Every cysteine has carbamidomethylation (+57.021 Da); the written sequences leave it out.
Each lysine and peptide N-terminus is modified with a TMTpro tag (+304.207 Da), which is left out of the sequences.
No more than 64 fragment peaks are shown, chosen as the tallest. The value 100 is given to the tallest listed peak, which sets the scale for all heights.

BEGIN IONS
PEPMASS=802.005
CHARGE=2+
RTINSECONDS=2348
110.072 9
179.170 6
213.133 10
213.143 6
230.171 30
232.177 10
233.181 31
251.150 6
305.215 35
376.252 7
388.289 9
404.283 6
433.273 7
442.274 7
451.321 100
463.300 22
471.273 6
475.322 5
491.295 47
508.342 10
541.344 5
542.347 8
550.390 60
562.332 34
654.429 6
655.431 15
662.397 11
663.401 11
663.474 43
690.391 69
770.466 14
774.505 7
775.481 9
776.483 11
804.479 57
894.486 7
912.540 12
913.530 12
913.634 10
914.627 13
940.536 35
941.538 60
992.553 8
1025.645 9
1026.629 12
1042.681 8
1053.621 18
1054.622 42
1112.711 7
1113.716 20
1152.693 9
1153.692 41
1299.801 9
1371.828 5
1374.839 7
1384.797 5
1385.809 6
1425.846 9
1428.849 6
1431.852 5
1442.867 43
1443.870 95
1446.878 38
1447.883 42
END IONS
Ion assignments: {"451.321": "y(1) +K", "550.390": "y(2) +V", "663.474": "y(3) +L", "1112.711": "y(7)", "491.295": "b(1) +W", "562.332": "b(2) +A", "690.391": "b(3) +Q", "940.536": "b(5) +IH", "1053.621": "b(6) +L", "1152.693": "b(7) +V", "463.300": "a(1)", "662.397": "a(3)", "912.540": "a(5)", "110.072": "H immonium", "305.215": "whole tag"}
Hits:
#1 WAQIHLVK [probable]
Share of listed intensity explained: 39%; Bonds covered: 6 of 7; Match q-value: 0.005; From protein: Lysosomal alpha-mannosidase (MAN2B1, O00754); Position in protein: 675-682; Species: Homo sapiens

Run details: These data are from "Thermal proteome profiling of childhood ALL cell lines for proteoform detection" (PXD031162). The sample was obtained from Homo sapiens. Conditions of this sample: material: cells; health: childhood B cell precursor acute lymphoblastic leukemia; extract: soluble protein after heat treatment; fraction: 56. The proteins underwent trypsin digestion. MS instrument: Q Exactive HF | fragmentation: HCD.